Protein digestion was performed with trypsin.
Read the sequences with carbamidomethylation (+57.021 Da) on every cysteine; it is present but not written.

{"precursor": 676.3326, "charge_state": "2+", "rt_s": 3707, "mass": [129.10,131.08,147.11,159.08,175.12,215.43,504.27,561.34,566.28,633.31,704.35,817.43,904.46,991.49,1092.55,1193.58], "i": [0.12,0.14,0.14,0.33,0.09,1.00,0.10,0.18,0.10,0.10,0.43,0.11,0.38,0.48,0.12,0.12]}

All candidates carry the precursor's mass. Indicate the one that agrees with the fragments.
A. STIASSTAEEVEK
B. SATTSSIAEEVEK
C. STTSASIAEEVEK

Answer: B (SATTSSIAEEVEK).

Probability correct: 99%
Ion assignments: y1-H2O (129.10), a2 (131.08), y1 (147.11), b2 (159.08), y4 (504.27), y5 (633.31), y6 (704.35), y7 (817.43), y8 (904.46), y9 (991.49), y10 (1092.55), y11 (1193.58)